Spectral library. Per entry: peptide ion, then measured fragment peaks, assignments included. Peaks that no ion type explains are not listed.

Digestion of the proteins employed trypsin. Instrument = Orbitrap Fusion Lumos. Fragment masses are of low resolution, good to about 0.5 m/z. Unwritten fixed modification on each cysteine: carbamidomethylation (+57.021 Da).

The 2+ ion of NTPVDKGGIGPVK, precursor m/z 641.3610
129.1 100 y1-H2O
147.2 73 y1
188.1 83 a2
216.2 47 b2
313.3 36 b3
382.2 26 y4-H2O
383.2 28 y4-NH3
400.3 49 y4
412.4 25 b4
610.4 27 y7-NH3
627.5 42 y7
870.5 50 y9
921.5 23 b10-H2O
Certainty: 99%

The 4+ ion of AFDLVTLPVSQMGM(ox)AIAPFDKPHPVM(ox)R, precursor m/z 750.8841
120.2 66 immonium F
175.2 33 y1
191.2 40 a2
201.2 40 b2-H2O
219.1 33 b2
334.2 100 b3
447.3 32 b4
518.4 25 y4
712.5 26 y12++
748.4 87 y13++
849.9 23 y15++
Certainty: 90%
Other contenders: AFDLVTLPVSQM(ox)GMAIAPFDKPHPVM(ox)R (confidence 10%)

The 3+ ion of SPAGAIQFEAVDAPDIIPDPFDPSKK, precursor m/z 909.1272
120.1 14 immonium F
129.1 14 y1-H2O
147.1 13 y1
157.1 14 a2
185.1 29 b2
313.2 21 b4
356.2 12 a5
384.2 24 b5
459.3 87 y4
460.3 17 y4 isotope
497.3 18 b6
515.7 29 y9++
572.3 29 y10++
625.3 20 b7
772.3 14 b8
818.5 77 y7
819.4 28 y7 isotope
901.4 21 b9
903.5 12 prec-H2O+++
972.4 25 b10
1030.5 100 y9
1031.5 47 y9 isotope
1071.6 13 b11
1143.6 12 y10
1257.5 14 b13
Certainty: 95%

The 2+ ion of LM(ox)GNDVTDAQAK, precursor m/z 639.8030
129.1 32 y1-H2O
147.1 28 y1
218.2 19 y2
261.2 35 b2
346.3 24 y3
417.3 38 y4
532.3 26 y5
583.4 28 y11++
631.1 94 prec-H2O++
633.3 64 y6
732.5 33 y7
847.6 20 y8
961.5 18 y9
1018.5 100 y10
Certainty: 99%

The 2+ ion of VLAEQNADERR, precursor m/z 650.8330
157.2 9 y1-H2O
175.2 75 y1
185.2 100 a2
213.2 83 b2
284.2 40 b3
313.4 9 y2-H2O
314.3 18 y2-NH3
331.3 60 y2
380.8 11 y6++
385.4 10 a4
413.4 22 b4
442.3 12 y3-H2O
443.4 23 y3-NH3
444.9 72 y7++
460.3 68 y3
509.5 22 y8++
523.4 13 b5-H2O
541.4 15 b5
544.9 54 y9++
558.4 27 y4-NH3
601.4 55 y10++
628.4 10 y5-H2O
629.3 16 y5-NH3
641.8 29 prec-H2O++
726.5 11 b7
742.4 11 y6-H2O
841.4 15 b8
871.5 23 y7-NH3
999.7 9 y8-H2O
1070.6 14 y9-H2O
1088.5 17 y9
1126.7 16 b10
Certainty: 99%

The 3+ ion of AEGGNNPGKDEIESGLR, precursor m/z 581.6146
173.2 45 a2
175.2 11 y1
201.1 27 b2
258.1 3 b3
345.3 4 y3
432.3 19 y4
524.0 3 y9++
561.3 27 y5
562.3 4 y5 isotope
601.0 40 y11++
640.4 3 b7
658.0 8 y12++
674.4 11 y6
714.9 4 y13++
743.5 6 y14++
772.0 100 y15++
803.4 7 y7
836.5 10 y16++
918.4 16 y8
919.5 7 y8 isotope
1046.6 2 y9
1069.5 3 b11
1103.5 3 y10
1200.6 7 y11
1201.6 3 y11 isotope
Certainty: 99%